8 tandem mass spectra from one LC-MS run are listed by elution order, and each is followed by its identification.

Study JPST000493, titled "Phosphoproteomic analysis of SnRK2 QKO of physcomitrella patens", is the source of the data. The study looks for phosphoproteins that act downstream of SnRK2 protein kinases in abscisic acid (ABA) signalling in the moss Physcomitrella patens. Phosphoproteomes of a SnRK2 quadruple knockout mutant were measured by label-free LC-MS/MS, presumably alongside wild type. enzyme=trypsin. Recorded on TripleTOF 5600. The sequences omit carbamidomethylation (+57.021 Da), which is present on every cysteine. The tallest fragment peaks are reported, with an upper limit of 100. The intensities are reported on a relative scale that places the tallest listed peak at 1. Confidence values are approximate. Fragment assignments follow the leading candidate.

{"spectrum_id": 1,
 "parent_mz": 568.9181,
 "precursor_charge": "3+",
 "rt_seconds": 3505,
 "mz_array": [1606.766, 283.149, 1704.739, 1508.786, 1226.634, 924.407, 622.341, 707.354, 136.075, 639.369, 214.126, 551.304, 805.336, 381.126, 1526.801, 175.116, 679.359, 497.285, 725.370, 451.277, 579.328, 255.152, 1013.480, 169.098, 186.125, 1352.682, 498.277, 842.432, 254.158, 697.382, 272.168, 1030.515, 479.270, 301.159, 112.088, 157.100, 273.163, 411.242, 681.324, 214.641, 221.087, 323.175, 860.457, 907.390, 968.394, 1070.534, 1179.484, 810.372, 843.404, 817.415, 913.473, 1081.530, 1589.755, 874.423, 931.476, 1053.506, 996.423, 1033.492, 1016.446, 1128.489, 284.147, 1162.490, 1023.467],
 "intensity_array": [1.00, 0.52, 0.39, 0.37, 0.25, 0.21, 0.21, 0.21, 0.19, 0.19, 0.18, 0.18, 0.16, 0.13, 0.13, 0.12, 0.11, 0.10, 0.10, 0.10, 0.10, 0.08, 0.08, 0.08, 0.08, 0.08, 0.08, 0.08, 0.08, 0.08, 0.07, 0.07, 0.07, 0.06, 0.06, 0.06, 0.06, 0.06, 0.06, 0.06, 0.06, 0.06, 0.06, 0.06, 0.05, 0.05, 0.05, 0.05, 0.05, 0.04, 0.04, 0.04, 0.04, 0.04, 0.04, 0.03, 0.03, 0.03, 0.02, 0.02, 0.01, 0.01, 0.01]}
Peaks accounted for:
175.12  y1 +R
214.64  y3^2 +PR
1128.49  y10
214.13  b2 +RG
381.13  b3 +S(ph)
805.34  b8
968.39  b9 +Y
411.24  y3-NH3
497.29  y4-H3PO4
639.37  y6-H3PO4
1030.52  y10-H3PO4
1226.63  y12-H3PO4
283.15  b3-H3PO4
479.27  b5-H3PO4
707.35  b8-H3PO4
1179.48  b12-H3PO4
1704.74  prec
136.08  imm(Y)
First choice: RGS(ph)PVGNGYAAS(ph)PRR
Confidence: 0.99
Precursor mass error: +1.8 ppm
Precursor neutral mass: 1703.732 Da
Order not fixed by the main ion series: R1-G2, P4-V5, G6-G8, A10-S12, P13-R14

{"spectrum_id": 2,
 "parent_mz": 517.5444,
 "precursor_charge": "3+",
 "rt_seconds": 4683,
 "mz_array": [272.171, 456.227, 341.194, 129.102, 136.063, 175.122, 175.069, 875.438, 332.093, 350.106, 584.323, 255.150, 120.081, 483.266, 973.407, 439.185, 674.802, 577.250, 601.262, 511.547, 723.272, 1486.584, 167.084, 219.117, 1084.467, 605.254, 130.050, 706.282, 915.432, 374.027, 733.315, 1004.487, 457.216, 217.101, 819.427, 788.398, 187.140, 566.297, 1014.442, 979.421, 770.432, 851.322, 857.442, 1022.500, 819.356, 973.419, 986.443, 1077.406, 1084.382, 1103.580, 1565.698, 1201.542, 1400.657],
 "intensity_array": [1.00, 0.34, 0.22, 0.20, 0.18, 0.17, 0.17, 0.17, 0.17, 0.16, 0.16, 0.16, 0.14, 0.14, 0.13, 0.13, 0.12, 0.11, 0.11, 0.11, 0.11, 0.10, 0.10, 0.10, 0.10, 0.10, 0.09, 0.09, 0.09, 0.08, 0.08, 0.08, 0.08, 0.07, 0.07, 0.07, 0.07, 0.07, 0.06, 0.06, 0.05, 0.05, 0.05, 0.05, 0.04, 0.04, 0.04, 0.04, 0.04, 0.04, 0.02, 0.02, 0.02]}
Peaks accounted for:
175.12  y1 +R
272.17  y2 +P
973.42  y8
1201.54  y10 +VE
601.26  y10^2
674.80  y11^2 +M(ox)
350.11  b3 +DSM(ox)
255.15  y2-NH3
341.19  y3-H3PO4
456.23  y4-H3PO4
584.32  y5-H3PO4
788.40  y7-H3PO4
875.44  y8-H3PO4
1004.49  y9-H3PO4
1084.47  y9-H2O
1103.58  y10-H3PO4
332.09  b3-H2O
851.32  b8-H2O
979.42  b9-H2O
175.07  a2
511.55  prec-H2O^3
120.08  imm(F)
First choice: DSM(ox)VESGFKDS(ph)PR
Confidence: 0.99
Precursor mass error: -0.4 ppm
Precursor neutral mass: 1549.611 Da
Order not fixed by the main ion series: D1-S2, V4-E5, S6-S11

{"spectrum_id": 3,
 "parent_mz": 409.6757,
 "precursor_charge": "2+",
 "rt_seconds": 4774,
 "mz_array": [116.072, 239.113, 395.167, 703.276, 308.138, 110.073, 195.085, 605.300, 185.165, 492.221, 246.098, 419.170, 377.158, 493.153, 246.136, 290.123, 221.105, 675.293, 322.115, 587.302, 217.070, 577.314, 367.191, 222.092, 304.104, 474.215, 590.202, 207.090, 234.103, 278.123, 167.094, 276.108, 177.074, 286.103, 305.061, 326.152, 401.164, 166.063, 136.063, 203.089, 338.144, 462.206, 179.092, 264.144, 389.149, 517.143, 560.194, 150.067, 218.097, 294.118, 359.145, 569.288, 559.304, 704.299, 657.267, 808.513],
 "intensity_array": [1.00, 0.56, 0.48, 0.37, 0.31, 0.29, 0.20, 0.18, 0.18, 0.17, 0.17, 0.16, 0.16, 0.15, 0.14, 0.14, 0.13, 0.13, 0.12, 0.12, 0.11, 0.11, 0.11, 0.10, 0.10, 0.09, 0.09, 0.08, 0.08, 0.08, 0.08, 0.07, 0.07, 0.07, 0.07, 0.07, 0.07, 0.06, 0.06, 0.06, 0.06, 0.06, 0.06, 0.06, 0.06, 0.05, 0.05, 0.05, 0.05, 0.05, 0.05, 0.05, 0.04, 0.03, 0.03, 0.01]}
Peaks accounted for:
116.07  y1 +P
239.11  b2 +TH
326.15  b3 +S
493.15  b4 +S(ph)
590.20  b5 +P
703.28  b6 +I
221.11  b2-H2O
308.14  b3-H2O
395.17  b4-H3PO4
492.22  b5-H3PO4
605.30  b6-H3PO4
675.29  a6
401.16  prec-NH3^2
110.07  imm(H)
First choice: THSS(ph)PIP
Confidence: 0.85
Also possible: THS(ph)SPIP, 0.10
Localization is not certain.
Precursor mass error: -0.4 ppm
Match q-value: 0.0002
Precursor neutral mass: 817.337 Da
Order not fixed by the main ion series: T1-H2

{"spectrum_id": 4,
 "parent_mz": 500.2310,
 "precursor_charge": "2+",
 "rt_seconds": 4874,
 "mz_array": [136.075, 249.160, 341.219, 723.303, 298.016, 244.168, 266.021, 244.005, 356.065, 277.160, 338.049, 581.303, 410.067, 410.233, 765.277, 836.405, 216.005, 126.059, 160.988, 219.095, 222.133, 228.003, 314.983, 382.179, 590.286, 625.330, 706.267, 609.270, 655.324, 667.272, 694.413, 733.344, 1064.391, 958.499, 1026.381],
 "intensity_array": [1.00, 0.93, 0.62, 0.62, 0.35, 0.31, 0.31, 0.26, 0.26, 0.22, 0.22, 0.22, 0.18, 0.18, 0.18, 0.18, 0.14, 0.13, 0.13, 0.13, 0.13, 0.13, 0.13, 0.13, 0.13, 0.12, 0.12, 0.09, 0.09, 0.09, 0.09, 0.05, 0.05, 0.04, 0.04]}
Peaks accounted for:
244.17  y2 +PK
341.22  y3 +P
609.27  y5 +TS(ph)
723.30  y6 +N
836.41  y7 +L
277.16  b2 +YL
410.23  y4-H3PO4
625.33  y6-H3PO4
706.27  y6-NH3
249.16  a2
136.08  imm(Y)
First choice: YLNTS(ph)PPK
Confidence: 0.85
Also possible: YLNT(ph)SPPK, 0.15
Localization is not certain.
Precursor mass error: +0.0 ppm
Precursor neutral mass: 998.447 Da
Order not fixed by the main ion series: T4-S5, P7-K8

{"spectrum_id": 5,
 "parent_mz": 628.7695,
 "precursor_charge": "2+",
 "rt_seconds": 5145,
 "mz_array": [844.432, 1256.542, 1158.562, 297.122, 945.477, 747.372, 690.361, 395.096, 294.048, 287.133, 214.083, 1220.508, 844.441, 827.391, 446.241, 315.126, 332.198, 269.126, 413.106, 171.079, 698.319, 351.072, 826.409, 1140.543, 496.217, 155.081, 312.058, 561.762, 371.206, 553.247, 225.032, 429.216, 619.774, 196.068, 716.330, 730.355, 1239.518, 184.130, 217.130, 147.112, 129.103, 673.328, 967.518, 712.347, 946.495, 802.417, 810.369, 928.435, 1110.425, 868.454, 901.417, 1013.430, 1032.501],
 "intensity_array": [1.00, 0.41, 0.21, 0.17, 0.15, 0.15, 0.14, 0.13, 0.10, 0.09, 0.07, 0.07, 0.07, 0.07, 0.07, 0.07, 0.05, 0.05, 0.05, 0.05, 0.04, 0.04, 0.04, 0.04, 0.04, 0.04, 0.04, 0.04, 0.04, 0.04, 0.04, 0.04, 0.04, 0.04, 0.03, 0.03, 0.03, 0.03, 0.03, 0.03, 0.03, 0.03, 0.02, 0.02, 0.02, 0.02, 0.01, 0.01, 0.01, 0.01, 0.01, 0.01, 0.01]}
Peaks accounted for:
147.11  y1 +K
332.20  y3 +GQ
446.24  y4 +N
690.36  y6 +PF
747.37  y7 +G
844.43  y8 +P
945.48  y9 +T
1032.50  y10 +S
312.06  b3 +S(ph)GS
413.11  b4 +T
1110.43  b11
129.10  y1-H2O
429.22  y4-NH3
673.33  y6-NH3
730.36  y7-NH3
827.39  y8-NH3
928.44  y9-NH3
214.08  b3-H3PO4
294.05  b3-H2O
315.13  b4-H3PO4
395.10  b4-H2O
619.77  prec-H2O^2
155.08  internal PG
First choice: S(ph)GSTPGPFNGQK
Confidence: 0.95
Precursor mass error: +0.8 ppm
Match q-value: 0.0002
Precursor neutral mass: 1255.524 Da
Order not fixed by the main ion series: S1-G2, P7-F8, G10-Q11

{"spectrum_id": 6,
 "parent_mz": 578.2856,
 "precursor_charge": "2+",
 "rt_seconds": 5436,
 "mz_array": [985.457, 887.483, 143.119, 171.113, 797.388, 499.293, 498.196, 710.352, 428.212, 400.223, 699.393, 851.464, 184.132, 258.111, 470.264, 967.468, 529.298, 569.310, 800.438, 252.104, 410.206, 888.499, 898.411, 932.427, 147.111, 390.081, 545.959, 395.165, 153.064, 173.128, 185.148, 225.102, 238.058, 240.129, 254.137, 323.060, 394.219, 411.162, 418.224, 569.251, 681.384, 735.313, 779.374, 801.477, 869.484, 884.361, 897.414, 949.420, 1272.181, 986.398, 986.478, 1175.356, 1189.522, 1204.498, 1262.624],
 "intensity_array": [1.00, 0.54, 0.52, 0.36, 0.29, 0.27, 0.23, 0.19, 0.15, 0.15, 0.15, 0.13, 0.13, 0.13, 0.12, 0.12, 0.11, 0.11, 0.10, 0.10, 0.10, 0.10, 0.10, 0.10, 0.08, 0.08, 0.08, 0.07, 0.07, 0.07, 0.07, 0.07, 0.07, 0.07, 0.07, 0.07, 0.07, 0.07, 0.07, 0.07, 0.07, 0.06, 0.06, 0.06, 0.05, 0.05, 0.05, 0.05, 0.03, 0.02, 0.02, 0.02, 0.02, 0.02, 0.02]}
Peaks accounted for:
147.11  y1 +K
411.16  y3 +PS(ph)
498.20  y4 +S
710.35  y6 +LV
797.39  y7 +S
898.41  y8 +T
985.46  y9 +S
171.11  b2 +AV
400.22  y4-H3PO4
499.29  y5-H3PO4
699.39  y7-H3PO4
779.37  y7-H2O
800.44  y8-H3PO4
887.48  y9-H3PO4
967.47  y9-H2O
428.21  b5-H2O
143.12  a2
529.30  prec-H3PO4^2
First choice: AVSTSLVSPS(ph)K
Confidence: 0.90
Also possible: AVSTSLVS(ph)PSK, 0.10
Localization is not certain.
Precursor mass error: -1.5 ppm
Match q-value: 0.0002
Precursor neutral mass: 1154.557 Da
Order not fixed by the main ion series: A1-V2, L6-V7, P9-S10

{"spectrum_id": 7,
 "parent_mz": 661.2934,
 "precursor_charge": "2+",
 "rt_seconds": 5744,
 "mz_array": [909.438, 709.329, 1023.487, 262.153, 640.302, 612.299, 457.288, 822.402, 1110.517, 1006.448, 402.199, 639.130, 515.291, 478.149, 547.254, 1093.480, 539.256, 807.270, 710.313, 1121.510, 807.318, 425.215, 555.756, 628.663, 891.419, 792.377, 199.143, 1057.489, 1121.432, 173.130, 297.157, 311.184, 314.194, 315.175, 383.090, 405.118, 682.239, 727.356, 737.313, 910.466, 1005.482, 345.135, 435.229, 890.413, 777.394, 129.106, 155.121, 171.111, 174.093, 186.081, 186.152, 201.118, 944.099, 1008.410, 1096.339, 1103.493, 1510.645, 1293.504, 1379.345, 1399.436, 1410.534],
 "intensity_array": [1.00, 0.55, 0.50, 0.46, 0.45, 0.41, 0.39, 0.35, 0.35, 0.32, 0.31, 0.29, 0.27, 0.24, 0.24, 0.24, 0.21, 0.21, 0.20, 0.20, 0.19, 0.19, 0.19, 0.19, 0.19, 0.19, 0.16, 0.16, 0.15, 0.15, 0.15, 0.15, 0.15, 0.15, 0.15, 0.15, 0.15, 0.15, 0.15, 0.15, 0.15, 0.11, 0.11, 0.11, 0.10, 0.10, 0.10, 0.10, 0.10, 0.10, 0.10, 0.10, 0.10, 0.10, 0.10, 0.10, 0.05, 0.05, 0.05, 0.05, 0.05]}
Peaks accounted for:
262.15  y2 +SR
425.22  y3 +Y
539.26  y4 +N
640.30  y5 +T
807.32  y6 +S(ph)
402.20  b4
515.29  b5 +L
709.33  y6-H3PO4
822.40  y7-H3PO4
909.44  y8-H3PO4
1023.49  y9-H3PO4
1110.52  y10-H3PO4
555.76  y10-H3PO4^2
297.16  b3-H2O
173.13  a2
612.30  prec-H3PO4^2
First choice: LSNSLS(ph)TNYSR
Confidence: 0.98
Precursor mass error: +0.9 ppm
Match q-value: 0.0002
Precursor neutral mass: 1320.572 Da
Order not fixed by the main ion series: L1-S4, S10-R11

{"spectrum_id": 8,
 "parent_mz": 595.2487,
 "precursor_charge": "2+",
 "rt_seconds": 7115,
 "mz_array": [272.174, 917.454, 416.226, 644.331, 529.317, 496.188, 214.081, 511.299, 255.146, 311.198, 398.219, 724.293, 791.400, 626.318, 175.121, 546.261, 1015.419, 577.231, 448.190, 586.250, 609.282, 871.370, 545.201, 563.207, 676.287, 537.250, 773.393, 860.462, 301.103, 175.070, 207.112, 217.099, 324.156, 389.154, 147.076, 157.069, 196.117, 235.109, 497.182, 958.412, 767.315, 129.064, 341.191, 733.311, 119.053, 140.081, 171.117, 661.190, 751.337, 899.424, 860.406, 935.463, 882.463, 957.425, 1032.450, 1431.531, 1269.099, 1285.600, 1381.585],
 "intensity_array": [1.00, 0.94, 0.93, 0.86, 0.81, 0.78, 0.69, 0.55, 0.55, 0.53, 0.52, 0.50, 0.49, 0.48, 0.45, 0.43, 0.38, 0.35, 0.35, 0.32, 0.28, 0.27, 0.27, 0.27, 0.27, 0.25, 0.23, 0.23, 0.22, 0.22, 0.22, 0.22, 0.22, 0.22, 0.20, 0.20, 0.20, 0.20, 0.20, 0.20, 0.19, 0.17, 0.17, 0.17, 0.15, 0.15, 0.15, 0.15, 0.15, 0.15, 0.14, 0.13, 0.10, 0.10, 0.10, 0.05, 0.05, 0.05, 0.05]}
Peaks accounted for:
175.12  y1 +R
272.17  y2 +P
496.19  y4 +GS(ph)
609.28  y5 +L
724.29  y6 +D
871.37  y7 +F
958.41  y8 +S
1015.42  y9 +G
175.07  b2 +SS
751.34  b8
255.15  y2-NH3
341.19  y3-H3PO4
398.22  y4-H3PO4
511.30  y5-H3PO4
626.32  y6-H3PO4
773.39  y7-H3PO4
917.45  y9-H3PO4
214.08  b3-H2O
448.19  b5-H2O
563.21  b6-H2O
676.29  b7-H2O
733.31  b8-H2O
147.08  a2
546.26  prec-H3PO4^2
586.25  prec-H2O^2
207.11  internal SF-CO
217.10  internal SF-H2O
235.11  internal SF
First choice: SSGSFDLGS(ph)PR
Confidence: 0.99
Precursor mass error: +1.4 ppm
Precursor neutral mass: 1188.483 Da
Order not fixed by the main ion series: none